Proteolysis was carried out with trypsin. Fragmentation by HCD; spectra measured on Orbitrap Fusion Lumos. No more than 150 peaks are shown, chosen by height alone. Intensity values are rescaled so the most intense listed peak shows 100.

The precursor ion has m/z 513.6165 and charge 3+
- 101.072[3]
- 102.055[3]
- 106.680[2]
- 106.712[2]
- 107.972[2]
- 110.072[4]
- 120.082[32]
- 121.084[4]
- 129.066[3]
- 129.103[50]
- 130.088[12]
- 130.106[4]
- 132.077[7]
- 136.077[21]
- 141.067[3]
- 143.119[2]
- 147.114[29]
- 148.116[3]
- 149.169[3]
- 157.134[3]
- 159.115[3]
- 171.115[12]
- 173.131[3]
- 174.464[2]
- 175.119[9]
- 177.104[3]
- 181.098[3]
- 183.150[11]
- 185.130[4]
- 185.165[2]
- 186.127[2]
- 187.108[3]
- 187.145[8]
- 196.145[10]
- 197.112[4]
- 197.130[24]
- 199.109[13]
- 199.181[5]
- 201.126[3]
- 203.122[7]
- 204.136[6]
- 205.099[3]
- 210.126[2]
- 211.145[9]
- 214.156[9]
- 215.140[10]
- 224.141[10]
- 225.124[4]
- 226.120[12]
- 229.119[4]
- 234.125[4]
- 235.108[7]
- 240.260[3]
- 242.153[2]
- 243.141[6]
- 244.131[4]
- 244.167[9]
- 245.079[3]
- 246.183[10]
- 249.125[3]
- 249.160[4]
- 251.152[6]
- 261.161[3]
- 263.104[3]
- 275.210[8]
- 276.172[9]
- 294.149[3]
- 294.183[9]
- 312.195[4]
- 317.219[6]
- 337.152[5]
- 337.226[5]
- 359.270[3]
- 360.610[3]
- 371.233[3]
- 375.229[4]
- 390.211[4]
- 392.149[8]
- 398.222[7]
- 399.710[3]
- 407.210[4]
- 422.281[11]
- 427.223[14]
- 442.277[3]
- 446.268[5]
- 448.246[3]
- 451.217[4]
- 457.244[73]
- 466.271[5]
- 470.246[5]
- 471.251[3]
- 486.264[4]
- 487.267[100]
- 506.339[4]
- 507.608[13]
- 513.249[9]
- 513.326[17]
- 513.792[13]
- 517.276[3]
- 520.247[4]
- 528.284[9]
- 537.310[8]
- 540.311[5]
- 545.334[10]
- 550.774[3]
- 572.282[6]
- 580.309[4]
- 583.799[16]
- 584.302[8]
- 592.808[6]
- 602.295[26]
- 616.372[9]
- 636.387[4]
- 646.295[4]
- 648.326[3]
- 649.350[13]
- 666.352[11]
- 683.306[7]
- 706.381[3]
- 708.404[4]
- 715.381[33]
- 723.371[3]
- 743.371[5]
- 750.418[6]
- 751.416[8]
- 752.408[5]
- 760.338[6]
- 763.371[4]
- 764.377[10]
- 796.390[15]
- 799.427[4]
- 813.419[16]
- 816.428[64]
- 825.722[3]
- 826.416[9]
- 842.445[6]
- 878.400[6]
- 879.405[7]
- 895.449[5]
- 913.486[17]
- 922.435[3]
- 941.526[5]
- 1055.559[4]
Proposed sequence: QLLENKFEDFKK [very high]
Modified residues: none; Chemical formula: C71H111N17O21; Calculated monoisotopic mass: 1537.8140 Da; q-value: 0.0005
Ions assigned:
- a(1), 101.072
- immonium E, 102.055
- immonium F, 120.082
- immonium F isotope, 121.084
- y(1)-H2O, 129.103
- y(1)-NH3, 130.088
- y(1)-H2O isotope, 130.106
- y(1), 147.114
- y(1) isotope, 148.116
- a(2), 214.156
- b(2)-H2O, 224.141
- b(2)-NH3, 225.124
- b(2), 242.153
- y(2), 275.210
- b(3)-H2O, 337.226
- y(6)++, 407.210
- y(3), 422.281
- b(4)-H2O, 466.271
- precursor-H2O+++, 507.608
- int. KFED, 520.247
- y(8)++, 528.284
- y(4), 537.310
- b(9)-NH3++, 550.774
- b(5)-H2O, 580.309
- y(9)-H2O++, 583.799
- y(9)-H2O++ isotope, 584.302
- y(9)++, 592.808
- y(10)++, 649.350
- y(5), 666.352
- b(6)-H2O, 708.404
- y(6)-NH3, 796.390
- y(6), 813.419
- y(7), 941.526
- y(8), 1055.559
Probably co-isolated: FDEC(+57.02)VLDK, 2+, precursor 513.24. Ions: b(2) 263.104, y(3) 375.229, b(3) 392.149, y(6) 763.371, y(7) 878.400